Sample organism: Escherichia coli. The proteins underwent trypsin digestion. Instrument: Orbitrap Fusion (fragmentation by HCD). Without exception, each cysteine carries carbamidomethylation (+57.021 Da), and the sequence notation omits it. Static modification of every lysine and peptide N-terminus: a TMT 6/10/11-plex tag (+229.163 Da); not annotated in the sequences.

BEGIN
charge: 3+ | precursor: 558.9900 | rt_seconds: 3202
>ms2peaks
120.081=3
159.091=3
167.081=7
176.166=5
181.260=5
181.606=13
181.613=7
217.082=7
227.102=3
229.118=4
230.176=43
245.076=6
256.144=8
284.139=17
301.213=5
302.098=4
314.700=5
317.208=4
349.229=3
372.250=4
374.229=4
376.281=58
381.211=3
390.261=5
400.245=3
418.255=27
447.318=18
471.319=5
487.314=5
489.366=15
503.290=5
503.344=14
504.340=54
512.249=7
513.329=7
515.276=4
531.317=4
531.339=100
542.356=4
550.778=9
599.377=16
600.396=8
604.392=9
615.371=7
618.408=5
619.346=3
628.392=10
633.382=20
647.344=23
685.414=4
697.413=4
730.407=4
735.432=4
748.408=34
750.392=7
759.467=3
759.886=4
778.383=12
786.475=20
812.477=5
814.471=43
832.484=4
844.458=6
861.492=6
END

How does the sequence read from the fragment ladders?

Precursor record: m/z 558.9900 | charge 3+ | neutral mass 1673.948 Da.

y-ion ladder, read starting at the C-terminus, from H2O plus a proton (19.018):
y1 376.281: +357.263 = K(+229.16)
y2 447.318: +71.037 = A
y3 504.340: +57.022 = G
y4 633.382: +129.042 = E
y5 748.408: +115.026 = D
y6 861.492: +113.084 = L/I
Going from the last y ion to the whole peptide (MH+): 813.46 = an unresolved gap

Here is the b series, read from the N-terminus and starting from a proton (1.007):
b1 317.208: +316.201 = S with the terminal +229.16
b2 418.255: +101.047 = T
b3 531.339: +113.084 = L/I
b4 628.392: +97.053 = P
b5 814.471: +186.079 = W

Result: STLPWIDEGAK, 1673.939 Da (calculated). These steps cannot tell L from I.

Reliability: firm
Ion assignments: W immonium 159.091; b1+ 317.208; y1+ 376.281; a2+ 390.261; b2-H2O+ 400.245; b2+ 418.255; y2+ 447.318; y3-NH3+ 487.314; a3+ 503.344; y3+ 504.340; b3-H2O+ 513.329; b3+ 531.339; a4+ 600.396; y4-H2O+ 615.371; b4+ 628.392; y4+ 633.382; y5-H2O+ 730.407; y5+ 748.408; a5+ 786.475; b5+ 814.471; y6-NH3+ 844.458; y6+ 861.492